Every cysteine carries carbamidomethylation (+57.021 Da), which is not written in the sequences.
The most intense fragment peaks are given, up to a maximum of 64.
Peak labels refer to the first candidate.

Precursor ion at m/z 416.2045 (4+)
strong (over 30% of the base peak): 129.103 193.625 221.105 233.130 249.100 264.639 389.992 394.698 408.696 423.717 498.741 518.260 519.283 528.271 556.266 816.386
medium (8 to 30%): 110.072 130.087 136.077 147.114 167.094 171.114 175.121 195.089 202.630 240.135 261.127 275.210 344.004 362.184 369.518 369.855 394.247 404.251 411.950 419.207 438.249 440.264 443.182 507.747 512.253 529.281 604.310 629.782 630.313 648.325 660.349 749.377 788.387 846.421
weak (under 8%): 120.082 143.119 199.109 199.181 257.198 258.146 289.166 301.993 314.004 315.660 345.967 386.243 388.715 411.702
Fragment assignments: 110.072: imm(H) | 129.103: y1-H2O | 130.087: y1-NH3 | 136.077: imm(Y) | 143.119: int IG-CO | 147.114: y1 | 167.094: int GH-CO | 171.114: int IG | 193.625: y3-H2O^2 | 195.089: int GH | 199.109: int PT | 202.630: y3^2 | 221.105: a2 | 233.130: int PY-CO | 240.135: int EK-H2O | 249.100: b2 | 257.198: y2-H2O | 258.146: int EK | 261.127: int PY | 275.210: y2 | 315.660: y5-H2O^2 | 362.184: b3 | 369.518: y9^3 | 369.855: y9^3 M+1 | 386.243: y3-H2O | 404.251: y3 | 408.696: b7^2 | 411.702: precursor-H2O^4 | 411.950: precursor-NH3^4 | 419.207: b4 | 423.717: y7^2 | 443.182: int PTED | 498.741: b9-H2O^2 | 507.747: b9^2 | 519.283: y4 | 528.271: a5 | 556.266: b5 | 629.782: b11^2 | 630.313: y5-H2O | 648.325: y5 | 749.377: y6 | 788.387: a7 | 816.386: b7 | 846.421: y7
Rank 1: (-17.03)-QHIGHPYPTEDEKK
Posterior probability: 99%
PTMs: cyclisation to pyroglutamate on the N-terminus | Calculated monoisotopic mass: 1660.7845 Da | Bond coverage: 11 of 13

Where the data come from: Sampled organism(s): Homo sapiens. Fragmentation type: HCD.